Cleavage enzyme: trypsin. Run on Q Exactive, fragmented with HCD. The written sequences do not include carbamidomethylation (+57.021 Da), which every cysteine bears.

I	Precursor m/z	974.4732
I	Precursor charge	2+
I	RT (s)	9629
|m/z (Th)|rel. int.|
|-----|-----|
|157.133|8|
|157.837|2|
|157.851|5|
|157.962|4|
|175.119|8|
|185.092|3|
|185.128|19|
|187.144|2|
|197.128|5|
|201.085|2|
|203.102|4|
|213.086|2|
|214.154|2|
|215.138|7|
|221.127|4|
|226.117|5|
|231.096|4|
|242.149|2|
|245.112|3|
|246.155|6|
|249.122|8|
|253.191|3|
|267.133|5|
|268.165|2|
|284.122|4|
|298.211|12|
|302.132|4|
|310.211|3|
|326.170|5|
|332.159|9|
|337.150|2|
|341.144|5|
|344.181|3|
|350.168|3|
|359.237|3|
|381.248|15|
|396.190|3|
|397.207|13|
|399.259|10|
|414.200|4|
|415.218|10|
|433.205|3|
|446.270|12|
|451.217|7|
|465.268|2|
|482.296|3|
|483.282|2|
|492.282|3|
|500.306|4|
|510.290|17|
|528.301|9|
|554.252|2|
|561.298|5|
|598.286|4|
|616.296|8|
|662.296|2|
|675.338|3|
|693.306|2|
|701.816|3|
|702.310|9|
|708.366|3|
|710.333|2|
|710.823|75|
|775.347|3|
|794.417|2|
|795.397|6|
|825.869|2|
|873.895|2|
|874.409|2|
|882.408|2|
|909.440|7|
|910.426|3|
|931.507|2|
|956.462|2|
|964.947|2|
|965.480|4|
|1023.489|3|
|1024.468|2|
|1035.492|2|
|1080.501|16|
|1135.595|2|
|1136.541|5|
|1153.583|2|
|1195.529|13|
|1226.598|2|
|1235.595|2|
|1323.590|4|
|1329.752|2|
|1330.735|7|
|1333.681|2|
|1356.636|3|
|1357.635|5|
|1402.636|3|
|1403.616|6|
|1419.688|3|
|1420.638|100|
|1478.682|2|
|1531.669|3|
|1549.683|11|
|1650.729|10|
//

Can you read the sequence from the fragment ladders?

Converting the precursor at m/z 974.4732 (2+) to neutral mass gives 1946.932 Da.

y-ion ladder, read starting at the C-terminus, from H2O plus a proton (19.018):
y1 175.119: +156.101 = R
y2 246.155: +71.036 = A
y3 359.237: +113.082 = L/I
y4 446.270: +87.033 = S
y5 561.298: +115.028 = a mass that would fit D
y6 708.366: +147.068 = F
y7 795.397: +87.031 = S
y8 909.440: +114.043 = N
y9 1023.489: +114.049 = N
y10 1080.501: +57.012 = G
y11 1195.529: +115.028 = D
y12 1323.590: +128.061 = Q
y13 1420.638: +97.048 = P
y14 1549.683: +129.045 = E
y15 1650.729: +101.046 = T
Remainder from the last y ion to MH+: 297.21 = an unresolved gap

b ladder (N-terminus first), start = proton (1.007):
b2 185.128: +184.121 = a gap that fits A + L/I (order open)
b3 298.211: +113.083 = L/I
b4 399.259: +101.048 = T
b5 528.301: +129.042 = E

Combined: {184.121}LTEPQDGNNSF{115.028}SLAR. These steps give only the mass of each gap. Read L as L or I.

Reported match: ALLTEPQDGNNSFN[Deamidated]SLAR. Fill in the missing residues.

184.121: AL, 184.121 by calculation
115.028: N[Deamidated], 115.027 by calculation
Total: 1946.933 Da calculated, 1946.932 Da from the precursor.

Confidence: 0.99
Ion assignments: 175.12 [y1], 246.16 [y2], 359.24 [y3], 446.27 [y4], 561.30 [y5], 708.37 [y6], 795.40 [y7], 909.44 [y8], 1023.49 [y9], 1080.50 [y10], 1195.53 [y11], 1323.59 [y12], 662.30 [y12++], 1420.64 [y13], 710.82 [y13++], 1549.68 [y14], 775.35 [y14++], 1650.73 [y15], 825.87 [y15++], 882.41 [y16++], 185.13 [b2], 298.21 [b3], 399.26 [b4], 528.30 [b5], 1402.64 [y13-H2O], 1403.62 [y13-NH3], 701.82 [y13-H2O++], 702.31 [y13-NH3++], 1531.67 [y14-H2O], 873.90 [y16-NH3++], 381.25 [b4-H2O], 510.29 [b5-H2O], 157.13 [a2], 500.31 [a5], 187.14 [internal-LT-CO], 197.13 [internal-LT-H2O], 203.10 [internal-TE-CO], 213.09 [internal-TE-H2O], 215.14 [internal-LT], 226.12 [internal-PQ], 231.10 [internal-TE], 326.17 [internal-LTE-H2O], 341.14 [internal-PQD], 344.18 [internal-LTE]